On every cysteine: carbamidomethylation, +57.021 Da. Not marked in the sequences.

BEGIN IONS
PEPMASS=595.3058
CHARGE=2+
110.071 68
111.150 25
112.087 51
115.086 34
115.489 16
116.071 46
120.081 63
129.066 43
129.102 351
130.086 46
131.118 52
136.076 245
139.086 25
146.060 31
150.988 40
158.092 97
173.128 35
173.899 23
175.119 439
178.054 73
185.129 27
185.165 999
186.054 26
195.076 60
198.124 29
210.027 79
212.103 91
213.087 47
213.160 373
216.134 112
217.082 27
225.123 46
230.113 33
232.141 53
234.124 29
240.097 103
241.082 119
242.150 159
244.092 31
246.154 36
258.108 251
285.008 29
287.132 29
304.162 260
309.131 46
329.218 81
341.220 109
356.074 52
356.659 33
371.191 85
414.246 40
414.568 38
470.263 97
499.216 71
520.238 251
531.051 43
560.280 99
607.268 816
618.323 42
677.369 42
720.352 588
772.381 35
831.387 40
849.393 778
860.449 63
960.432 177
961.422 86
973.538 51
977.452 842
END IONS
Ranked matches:
* VLQELSSEER (high, 99%)
Elemental formula: C49H84N14O20; Calculated mass: 1188.5986 Da; Precursor error: -1.3 ppm; Matched intensity: 70%; Cleavages seen: 7 of 9; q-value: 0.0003; From protein: Isoleucine--tRNA ligase (ileS, Q5N1G1); Order taken from the database: V1-L2, S7-E8
Peaks accounted for: 175.119 y1+; 304.162 y2+; 520.238 y4+; 607.268 y5+; 720.352 y6+; 849.393 y7+; 977.452 y8+; 213.160 b2+; 341.220 b3+; 470.263 b4+; 158.092 y1-NH3+; 287.132 y2-NH3+; 831.387 y7-H2O+; 960.432 y8-NH3+; 185.165 a2+; 217.082 internal-SE; 230.113 internal-QE-CO; 240.097 internal-QE-H2O; 242.150 internal-LQ; 258.108 internal-QE; 371.191 internal-LQE; 112.087 imm(R-NH3)

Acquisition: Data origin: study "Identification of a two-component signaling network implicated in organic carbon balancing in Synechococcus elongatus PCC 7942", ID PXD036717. The sample comes from Synechococcus elongatus PCC 7942 = FACHB-805. Sample details: strain: PCC 7942; material: cells; genotype: sucrose export strain (CscB-SPS); extract: streptavidin-enriched biotinylated proteins; comparison: RpaA-APEX2 bait versus parent strain without fusion. Cleavage enzyme: trypsin. Spectra were acquired on Q Exactive. Fragment peaks have been charge-reduced to 1+ wherever their charge could be determined.